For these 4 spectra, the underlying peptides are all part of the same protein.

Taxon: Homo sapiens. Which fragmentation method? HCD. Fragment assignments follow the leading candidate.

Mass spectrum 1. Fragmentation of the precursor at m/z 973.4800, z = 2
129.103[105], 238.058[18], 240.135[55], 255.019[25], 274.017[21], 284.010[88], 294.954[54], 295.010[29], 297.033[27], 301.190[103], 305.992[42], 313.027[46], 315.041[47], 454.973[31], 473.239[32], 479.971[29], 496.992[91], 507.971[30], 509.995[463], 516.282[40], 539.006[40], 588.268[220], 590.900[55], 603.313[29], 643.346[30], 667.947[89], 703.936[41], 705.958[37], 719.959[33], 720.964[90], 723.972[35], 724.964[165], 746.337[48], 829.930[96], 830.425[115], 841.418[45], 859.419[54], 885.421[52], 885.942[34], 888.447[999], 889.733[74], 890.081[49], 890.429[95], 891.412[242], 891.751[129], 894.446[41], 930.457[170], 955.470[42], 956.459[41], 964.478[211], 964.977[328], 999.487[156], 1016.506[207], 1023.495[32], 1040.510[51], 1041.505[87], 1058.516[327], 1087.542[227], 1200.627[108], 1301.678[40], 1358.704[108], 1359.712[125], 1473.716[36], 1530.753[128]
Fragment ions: 301.190 = y3, 516.282 = y5, 603.313 = y6, 888.447 = y9, 1016.506 = y10, 1087.542 = y11, 1200.627 = y12, 1301.678 = y13, 1358.704 = y14, 1473.716 = y15, 1530.753 = y16, 829.930 = y17++, 894.446 = y18++, 473.239 = b5, 588.268 = b6, 746.337 = b8, 859.419 = b9, 930.457 = b10, 1058.516 = b11, 129.103 = y1-H2O, 999.487 = y10-NH3, 885.942 = y18-NH3++, 841.418 = b9-H2O, 1040.510 = b11-H2O, 964.478 = precursor-H2O++, 964.977 = precursor-NH3++, 830.425 = y17++ isotope, 1359.712 = y14 isotope
Matches:
  ASEKGDGTLAQPSTSSQGPK (99%)

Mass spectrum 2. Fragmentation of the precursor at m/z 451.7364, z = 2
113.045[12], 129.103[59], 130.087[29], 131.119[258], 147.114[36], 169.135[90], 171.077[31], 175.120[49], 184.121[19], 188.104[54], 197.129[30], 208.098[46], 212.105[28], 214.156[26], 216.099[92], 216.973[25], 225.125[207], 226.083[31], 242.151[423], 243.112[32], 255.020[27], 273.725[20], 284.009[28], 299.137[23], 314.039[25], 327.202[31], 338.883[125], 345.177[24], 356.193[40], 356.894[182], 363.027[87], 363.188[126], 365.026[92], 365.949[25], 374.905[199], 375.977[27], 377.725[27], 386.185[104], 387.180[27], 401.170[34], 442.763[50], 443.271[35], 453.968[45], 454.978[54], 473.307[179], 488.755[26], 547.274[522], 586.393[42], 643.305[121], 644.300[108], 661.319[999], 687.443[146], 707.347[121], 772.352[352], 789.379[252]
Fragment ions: 147.114 = y1, 363.188 = y3, 547.274 = y5, 661.319 = y6, 789.379 = y7, 242.151 = b2, 356.193 = b3, 129.103 = y1-H2O, 130.087 = y1-NH3, 345.177 = y3-H2O, 643.305 = y6-H2O, 644.300 = y6-NH3, 772.352 = y7-NH3, 386.185 = y7-H2O++, 225.125 = b2-NH3, 214.156 = a2, 212.105 = int. NP, 243.112 = int. QN, 299.137 = int. NPS, 401.170 = int. PSTD
Matches:
  IQNPSTDK (99%)

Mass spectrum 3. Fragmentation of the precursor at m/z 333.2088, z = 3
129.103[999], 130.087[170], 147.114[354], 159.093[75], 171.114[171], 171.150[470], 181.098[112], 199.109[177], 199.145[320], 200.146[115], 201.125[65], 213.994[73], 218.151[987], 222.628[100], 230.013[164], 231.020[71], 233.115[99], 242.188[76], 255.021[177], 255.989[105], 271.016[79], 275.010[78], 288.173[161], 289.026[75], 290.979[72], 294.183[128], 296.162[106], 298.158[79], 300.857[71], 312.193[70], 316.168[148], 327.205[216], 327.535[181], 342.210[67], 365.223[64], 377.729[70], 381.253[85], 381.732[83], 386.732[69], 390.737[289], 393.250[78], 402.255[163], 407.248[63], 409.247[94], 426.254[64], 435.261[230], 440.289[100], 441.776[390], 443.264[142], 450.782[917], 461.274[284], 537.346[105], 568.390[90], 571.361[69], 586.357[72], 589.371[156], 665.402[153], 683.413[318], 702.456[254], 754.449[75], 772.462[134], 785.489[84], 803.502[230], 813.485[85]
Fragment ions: 147.114 = y1, 218.151 = y2, 461.274 = y4, 589.371 = y5, 702.456 = y6, 803.502 = y7, 402.255 = y7++, 450.782 = y8++, 300.857 = y8+++, 296.162 = b3, 409.247 = b4, 537.346 = b5, 390.737 = b7++, 426.254 = b8++, 129.103 = y1-H2O, 130.087 = y1-NH3, 201.125 = y2-NH3, 443.264 = y4-H2O, 222.628 = y4-NH3++, 571.361 = y5-H2O, 785.489 = y7-H2O, 393.250 = y7-H2O++, 441.776 = y8-H2O++, 381.732 = b7-H2O++, 381.253 = a4, 327.205 = precursor-H2O+++, 327.535 = precursor-NH3+++, 171.114 = int. PT-CO, 181.098 = int. PT-H2O, 199.109 = int. PT, 242.188 = int. LK, 294.183 = int. PTL-H2O, 312.193 = int. PTL, 440.289 = int. PTLK, 683.413 = int. PTLKKD
Matches:
  PPTLKKDAK (99%)

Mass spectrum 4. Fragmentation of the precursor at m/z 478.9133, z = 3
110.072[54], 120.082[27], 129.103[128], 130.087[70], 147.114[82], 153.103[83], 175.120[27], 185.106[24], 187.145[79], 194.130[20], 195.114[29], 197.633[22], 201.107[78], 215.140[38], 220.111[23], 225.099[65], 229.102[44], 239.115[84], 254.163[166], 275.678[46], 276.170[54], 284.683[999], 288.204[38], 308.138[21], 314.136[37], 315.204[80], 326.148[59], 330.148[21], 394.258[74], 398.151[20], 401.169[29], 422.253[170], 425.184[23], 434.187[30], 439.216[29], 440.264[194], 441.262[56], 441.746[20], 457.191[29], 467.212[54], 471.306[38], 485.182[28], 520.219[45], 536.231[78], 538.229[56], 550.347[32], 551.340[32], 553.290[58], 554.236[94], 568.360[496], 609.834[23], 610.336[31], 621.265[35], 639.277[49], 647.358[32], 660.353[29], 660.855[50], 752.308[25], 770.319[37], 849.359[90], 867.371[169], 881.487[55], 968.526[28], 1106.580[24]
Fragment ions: 147.114 = y1, 315.204 = y3, 471.306 = y4, 568.360 = y5, 284.683 = y5++, 881.487 = y8, 968.526 = y9, 553.290 = y10++, 229.102 = b2, 330.148 = b3, 467.212 = b4, 554.236 = b5, 326.148 = b6++, 867.371 = b8, 434.187 = b8++, 129.103 = y1-H2O, 130.087 = y1-NH3, 276.170 = y5-NH3++, 536.231 = b5-H2O, 849.359 = b8-H2O, 425.184 = b8-H2O++, 201.107 = a2, 439.216 = a4, 225.099 = int. HS, 239.115 = int. TH, 254.163 = int. PR, 314.136 = int. PTD, 401.169 = int. SPTD, 422.253 = int. PRPA, 457.191 = int. MTHS, 110.072 = Imm-H
Matches:
  PMTHSPTDPRPAK (99%)

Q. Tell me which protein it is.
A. Myosin light chain kinase 2, skeletal/cardiac muscle (MYLK2, Q9H1R3).

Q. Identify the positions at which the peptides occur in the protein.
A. IQNPSTDK (12-19), PPTLKKDAK (47-55), ASEKGDGTLAQPSTSSQGPK (58-77), PMTHSPTDPRPAK (180-192).

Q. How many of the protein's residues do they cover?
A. 50 of 596 residues; coverage 8%.